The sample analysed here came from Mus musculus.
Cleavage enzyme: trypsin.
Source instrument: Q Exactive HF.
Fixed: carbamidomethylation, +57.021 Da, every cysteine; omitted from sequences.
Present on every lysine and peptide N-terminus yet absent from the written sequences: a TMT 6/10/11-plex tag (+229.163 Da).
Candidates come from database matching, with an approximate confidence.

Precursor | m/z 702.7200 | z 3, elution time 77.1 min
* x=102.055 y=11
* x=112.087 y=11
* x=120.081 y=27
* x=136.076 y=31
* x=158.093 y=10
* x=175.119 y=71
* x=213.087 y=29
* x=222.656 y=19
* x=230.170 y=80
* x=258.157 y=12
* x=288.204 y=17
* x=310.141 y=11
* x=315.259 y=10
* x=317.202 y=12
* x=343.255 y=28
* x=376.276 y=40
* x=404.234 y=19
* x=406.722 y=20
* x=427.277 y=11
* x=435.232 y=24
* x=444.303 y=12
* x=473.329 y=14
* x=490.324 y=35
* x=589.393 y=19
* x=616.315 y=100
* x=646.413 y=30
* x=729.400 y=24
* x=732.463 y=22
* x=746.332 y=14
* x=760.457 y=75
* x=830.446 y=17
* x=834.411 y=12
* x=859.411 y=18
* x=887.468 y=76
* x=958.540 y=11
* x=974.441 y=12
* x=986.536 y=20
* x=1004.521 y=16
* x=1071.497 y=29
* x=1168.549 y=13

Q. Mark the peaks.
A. y1+ = 175.119; y3+ = 444.303; y3++ = 222.656; b1+ = 317.202; b2+ = 404.234; b4+ = 616.315; b5+ = 729.400; b6+ = 830.446; b7+ = 887.468; b8+ = 986.536; y1-NH3+ = 158.093; y3-NH3+ = 427.277; y6-NH3+ = 834.411; y8-NH3+ = 1004.521; a8+ = 958.540; internal PD = 213.087; imm(E) = 102.055; imm(R-NH3) = 112.087; imm(Y) = 136.076; tag ion = 230.170

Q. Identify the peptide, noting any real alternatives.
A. SSPDLTGVVAVYEDLRR (confidence 0.99)